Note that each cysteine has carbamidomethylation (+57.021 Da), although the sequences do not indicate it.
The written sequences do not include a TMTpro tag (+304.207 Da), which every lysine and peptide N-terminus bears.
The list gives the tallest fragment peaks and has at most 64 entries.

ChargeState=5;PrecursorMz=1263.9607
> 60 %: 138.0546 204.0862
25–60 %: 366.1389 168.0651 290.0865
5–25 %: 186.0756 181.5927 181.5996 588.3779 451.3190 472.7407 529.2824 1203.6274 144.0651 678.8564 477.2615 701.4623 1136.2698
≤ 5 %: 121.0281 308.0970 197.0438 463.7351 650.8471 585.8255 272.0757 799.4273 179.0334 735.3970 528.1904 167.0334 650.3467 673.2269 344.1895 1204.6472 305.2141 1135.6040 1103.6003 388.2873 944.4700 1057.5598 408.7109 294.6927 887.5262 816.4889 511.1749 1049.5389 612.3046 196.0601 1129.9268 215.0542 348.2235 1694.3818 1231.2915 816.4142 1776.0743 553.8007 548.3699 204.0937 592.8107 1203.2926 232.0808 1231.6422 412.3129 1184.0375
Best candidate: GDTHTQILEGLQFN[Glycan:HexNAc5Hex6NeuGc3]LTQTSEADIHK as its M+2 isotope
How sure: strong
Modified residues: an N-glycan of composition HexNAc5Hex6NeuGc3 on N14
Molecular formula: C245[13C]14H416N44[15N]4O131
Calculated monoisotopic mass: 6312.7717 Da
Intensity explained: 81%
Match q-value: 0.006
Residues the ladder does not order: G1-D2, T3-T5, F13-Q17, S19-E20
Ion assignments:
oxonium HexNAc fragment 138.0546
oxonium HexNAc fragment 144.0651
oxonium HexNAc-2H2O 168.0651
oxonium HexNAc-H2O 186.0756
oxonium HexNAc 204.0862
oxonium NeuGc-H2O 290.0865
y2^2 294.6927
cleaved tag 305.2141
oxonium NeuGc 308.0970
oxonium HexHexNAc 366.1389
b5^2 408.7109
y1 451.3190
b6-H2O^2 463.7351
b6^2 472.7407
b2 477.2615
oxonium Hex2HexNAc 528.1904
b7^2 529.2824
b8^2 585.8255
y2 588.3779
b9^2 650.3467
b9^2 M+1 650.8471
b10^2 678.8564
y3 701.4623
b11^2 735.3970
b12^2 799.4273
b5 816.4142
y4 816.4889
y5 887.5262
b6 944.4700
b7 1057.5598
y7 1103.6003
Y0^3 1135.6040
Y1^3 1203.2926
Y1^3 M+1 1203.6274
y8 1204.6472

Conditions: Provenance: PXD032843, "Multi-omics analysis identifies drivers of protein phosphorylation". The sample under study is from Mus musculus. The sample: strain: Collaborative Cross strains (mixed in multiplex); material: heart; treatment: fasted 6 hours; extract: Fe-NTA phosphopeptide enrichment; multiplexed samples: male and female mice of 58 Collaborative Cross strains plus pooled reference. The enzyme used for digestion was trypsin. The fragments were produced by HCD.